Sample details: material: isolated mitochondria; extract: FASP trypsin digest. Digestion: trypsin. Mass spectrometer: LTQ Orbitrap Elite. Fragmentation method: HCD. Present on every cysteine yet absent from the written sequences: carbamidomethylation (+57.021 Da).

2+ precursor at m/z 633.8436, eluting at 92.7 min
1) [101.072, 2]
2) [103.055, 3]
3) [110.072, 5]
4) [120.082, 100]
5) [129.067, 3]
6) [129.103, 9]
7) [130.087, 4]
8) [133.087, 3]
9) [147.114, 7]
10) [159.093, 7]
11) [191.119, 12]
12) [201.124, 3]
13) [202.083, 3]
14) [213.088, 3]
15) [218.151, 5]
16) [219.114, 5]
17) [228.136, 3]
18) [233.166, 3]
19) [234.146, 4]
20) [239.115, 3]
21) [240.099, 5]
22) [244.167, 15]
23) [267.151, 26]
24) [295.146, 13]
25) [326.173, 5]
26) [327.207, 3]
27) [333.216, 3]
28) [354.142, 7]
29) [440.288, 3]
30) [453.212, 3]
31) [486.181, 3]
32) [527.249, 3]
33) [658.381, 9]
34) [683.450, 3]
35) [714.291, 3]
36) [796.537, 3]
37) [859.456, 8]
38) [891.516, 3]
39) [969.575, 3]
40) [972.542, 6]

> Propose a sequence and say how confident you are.
- FFISNPDLVSK (0.99)

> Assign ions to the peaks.
147.114 is y1+, 234.146 is y2+, 333.216 is y3+, 658.381 is y6+, 859.456 is y8+, 972.542 is y9+, 295.146 is b2+, 129.103 is y1-H2O+, 130.087 is y1-NH3+, 267.151 is a2+, 201.124 is IS internal, 202.083 is SN internal, 213.088 is PD internal, 326.173 is PDL internal, 120.082 is Imm-F

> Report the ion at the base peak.
The ion Imm-F accounts for m/z 120.082: the immonium ion of phenylalanine.

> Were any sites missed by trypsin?
None.

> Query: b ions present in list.
b2.